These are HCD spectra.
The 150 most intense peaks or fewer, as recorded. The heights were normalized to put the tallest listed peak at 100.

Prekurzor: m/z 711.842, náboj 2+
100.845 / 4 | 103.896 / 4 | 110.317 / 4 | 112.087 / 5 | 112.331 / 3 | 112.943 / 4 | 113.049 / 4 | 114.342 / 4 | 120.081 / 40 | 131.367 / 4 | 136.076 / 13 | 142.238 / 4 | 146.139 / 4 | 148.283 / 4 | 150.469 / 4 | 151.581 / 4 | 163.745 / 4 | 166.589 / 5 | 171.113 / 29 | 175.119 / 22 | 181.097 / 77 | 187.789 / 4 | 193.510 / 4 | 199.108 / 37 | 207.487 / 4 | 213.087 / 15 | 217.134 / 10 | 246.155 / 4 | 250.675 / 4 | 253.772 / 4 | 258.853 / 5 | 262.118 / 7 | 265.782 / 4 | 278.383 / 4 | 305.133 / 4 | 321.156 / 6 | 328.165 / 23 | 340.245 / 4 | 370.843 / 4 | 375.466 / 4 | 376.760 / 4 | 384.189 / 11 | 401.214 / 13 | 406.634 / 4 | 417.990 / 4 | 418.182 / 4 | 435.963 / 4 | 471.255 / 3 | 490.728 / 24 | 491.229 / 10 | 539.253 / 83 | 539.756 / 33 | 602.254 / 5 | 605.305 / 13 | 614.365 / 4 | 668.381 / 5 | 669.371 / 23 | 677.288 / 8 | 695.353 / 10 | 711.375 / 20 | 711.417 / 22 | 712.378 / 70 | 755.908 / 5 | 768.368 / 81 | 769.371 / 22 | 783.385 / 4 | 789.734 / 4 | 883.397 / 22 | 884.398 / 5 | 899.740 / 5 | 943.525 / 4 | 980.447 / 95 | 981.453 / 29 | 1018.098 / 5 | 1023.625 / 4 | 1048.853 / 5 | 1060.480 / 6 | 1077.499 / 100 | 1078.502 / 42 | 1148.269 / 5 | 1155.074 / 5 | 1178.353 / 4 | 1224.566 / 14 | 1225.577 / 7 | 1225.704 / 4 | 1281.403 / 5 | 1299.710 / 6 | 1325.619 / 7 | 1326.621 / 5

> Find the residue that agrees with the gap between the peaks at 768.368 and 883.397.
The difference is 115.029, which corresponds to aspartate (D), residue mass 115.027.

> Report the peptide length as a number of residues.
The peptide has 12 residues.

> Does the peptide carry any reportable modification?
None.

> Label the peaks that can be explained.
175.119 y1, 401.214 y3, 605.305 y5, 768.368 y6, 883.397 y7, 980.447 y8, 490.728 y8^2, 1077.499 y9, 539.253 y9^2, 1224.566 y10, 1325.619 y11, 199.108 b2, 384.189 y3-NH3, 1060.480 y9-NH3, 181.097 b2-H2O, 328.165 b3-H2O, 171.113 a2, 213.087 int. PD, 677.288 int. PPDYGF, 112.087 Imm-R-NH3, 120.081 Imm-F, 136.076 Imm-Y, 491.229 y8^2 iso1, 539.756 y9^2 iso1, 769.371 y6 iso1, 884.398 y7 iso1, 981.453 y8 iso1, 1078.502 y9 iso1, 1225.577 y10 iso1, 1326.621 y11 iso1

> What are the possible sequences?
1) PTFPPDYGFPER: 99%

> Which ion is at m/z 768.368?
For m/z 768.368, the assignment is y6: the last 6 residues (YGFPER), charge 1+.